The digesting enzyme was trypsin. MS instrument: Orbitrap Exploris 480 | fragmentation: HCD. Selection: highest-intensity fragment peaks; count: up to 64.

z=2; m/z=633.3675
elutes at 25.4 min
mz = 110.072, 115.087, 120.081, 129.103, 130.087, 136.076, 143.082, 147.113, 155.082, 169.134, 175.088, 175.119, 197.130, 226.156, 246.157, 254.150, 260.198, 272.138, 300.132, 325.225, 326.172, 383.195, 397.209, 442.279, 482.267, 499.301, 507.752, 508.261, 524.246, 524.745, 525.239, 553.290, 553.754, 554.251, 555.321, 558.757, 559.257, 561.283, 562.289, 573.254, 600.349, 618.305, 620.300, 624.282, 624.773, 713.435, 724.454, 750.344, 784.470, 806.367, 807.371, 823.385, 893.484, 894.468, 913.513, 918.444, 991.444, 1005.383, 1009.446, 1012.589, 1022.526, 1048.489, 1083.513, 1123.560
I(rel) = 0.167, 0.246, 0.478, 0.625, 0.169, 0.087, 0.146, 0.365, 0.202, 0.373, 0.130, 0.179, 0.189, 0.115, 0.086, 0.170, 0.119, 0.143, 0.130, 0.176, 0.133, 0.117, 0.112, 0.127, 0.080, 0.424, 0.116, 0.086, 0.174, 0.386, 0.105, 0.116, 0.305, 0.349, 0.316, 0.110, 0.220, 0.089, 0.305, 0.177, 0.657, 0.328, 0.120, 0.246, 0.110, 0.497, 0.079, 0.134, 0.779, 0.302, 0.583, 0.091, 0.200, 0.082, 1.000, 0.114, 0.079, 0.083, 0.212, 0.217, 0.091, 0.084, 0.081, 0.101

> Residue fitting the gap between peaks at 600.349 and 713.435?
Subtraction gives 113.086, which matches the residue mass of leucine or isoleucine (L/I) (113.084).

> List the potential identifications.
VGPVEALTGPVAR
Confidence: very high

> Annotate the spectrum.
129.103 = a2, 175.119 = y1, 226.156 = a3, 246.157 = y2, 254.150 = b3, 326.172 = int(PVE), 383.195 = int(GPVE), 397.209 = int(PVEA), 442.279 = y4, 482.267 = b5, 499.301 = y5, 555.321 = y11++, 600.349 = y6, 713.435 = y7, 784.470 = y8, 913.513 = y9, 1012.589 = y10

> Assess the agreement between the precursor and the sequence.
By calculation the m/z is 633.3642, which means an error of +5.1 ppm.

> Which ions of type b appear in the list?
b3 and b5.

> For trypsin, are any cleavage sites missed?
Zero.